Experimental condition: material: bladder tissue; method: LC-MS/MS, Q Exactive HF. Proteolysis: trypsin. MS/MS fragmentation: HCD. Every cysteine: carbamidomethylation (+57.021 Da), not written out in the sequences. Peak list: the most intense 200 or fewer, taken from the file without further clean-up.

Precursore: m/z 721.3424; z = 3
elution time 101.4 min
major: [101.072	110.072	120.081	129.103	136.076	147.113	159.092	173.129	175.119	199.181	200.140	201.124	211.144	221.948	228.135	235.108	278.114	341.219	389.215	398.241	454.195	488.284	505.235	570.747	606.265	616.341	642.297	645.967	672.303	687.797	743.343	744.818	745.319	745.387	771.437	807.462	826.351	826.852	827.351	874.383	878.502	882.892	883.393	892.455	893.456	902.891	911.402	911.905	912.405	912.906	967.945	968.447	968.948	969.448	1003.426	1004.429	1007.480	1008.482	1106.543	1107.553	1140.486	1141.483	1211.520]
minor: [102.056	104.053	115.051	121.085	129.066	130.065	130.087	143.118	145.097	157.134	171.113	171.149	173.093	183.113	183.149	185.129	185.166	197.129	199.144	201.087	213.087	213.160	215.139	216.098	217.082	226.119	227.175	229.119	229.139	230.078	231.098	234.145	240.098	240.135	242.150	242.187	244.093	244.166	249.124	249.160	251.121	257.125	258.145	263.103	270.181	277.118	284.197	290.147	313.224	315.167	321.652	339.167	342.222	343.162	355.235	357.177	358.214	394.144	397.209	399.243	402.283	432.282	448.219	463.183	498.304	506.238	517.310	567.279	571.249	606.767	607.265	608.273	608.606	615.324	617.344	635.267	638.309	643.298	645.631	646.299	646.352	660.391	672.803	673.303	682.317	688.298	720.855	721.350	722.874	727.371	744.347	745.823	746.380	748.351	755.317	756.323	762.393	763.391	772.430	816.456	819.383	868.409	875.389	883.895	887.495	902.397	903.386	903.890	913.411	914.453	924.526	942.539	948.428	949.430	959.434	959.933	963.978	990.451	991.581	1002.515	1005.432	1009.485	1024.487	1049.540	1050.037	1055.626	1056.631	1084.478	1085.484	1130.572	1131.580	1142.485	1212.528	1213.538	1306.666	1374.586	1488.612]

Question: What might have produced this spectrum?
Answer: (carb)-AIIGLYNYAHEMTHGASDR, confident, 99%

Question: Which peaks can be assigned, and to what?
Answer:
ion	m/z
internal-GA-CO	101.072
imm(E)	102.056
imm(M)	104.053
imm(H)	110.072
b1	115.051
internal-GA	129.066
imm(Y)	136.076
internal-IG-CO	143.118
internal-IG	171.113
y1	175.119
internal-II-CO	199.181
a2	200.140
y4-NH3++	216.098
internal-II	227.175
b2	228.135
b2 M+1	229.139
internal-YA	235.108
internal-YN	278.114
internal-IIG	284.197
y2	290.147
a3	313.224
y6++	321.652
b3	341.219
b3 M+1	342.222
b4	398.241
b4 M+1	399.243
y4	448.219
y5	505.235
y5 M+1	506.238
y10++	570.747
y10++ M+1	571.249
y11++	606.265
y11++ M+1	606.767
y11++ M+2	607.265
y6	642.297
y6 M+1	643.298
y17+++	645.631
y17+++ M+1	645.967
y17+++ M+2	646.299
y12++	687.797
y12++ M+1	688.298
y7	743.343
y7 M+1	744.347
y13++	744.818
y13++ M+1	745.319
y13++ M+2	745.823
y14++	826.351
y14++ M+1	826.852
y14++ M+2	827.351
y8	874.383
y8 M+1	875.389
y15++	882.892
y15++ M+1	883.393
y15++ M+2	883.895
y16-H2O++	902.397
y16-NH3++	902.891
y16-NH3++ M+1	903.386
y16-NH3++ M+2	903.890
y16++	911.402
y16++ M+1	911.905
y16++ M+2	912.405
y16++ M+3	912.906
y17-NH3++	959.434
y17-NH3++ M+1	959.933
y17++	967.945
y17++ M+1	968.447
y17++ M+2	968.948
y17++ M+3	969.448
y9	1003.426
y9 M+1	1004.429
y9 M+2	1005.432
y18++	1024.487
y10	1140.486
y10 M+1	1141.483
y10 M+2	1142.485
y11	1211.520
y11 M+1	1212.528
y11 M+2	1213.538
y12	1374.586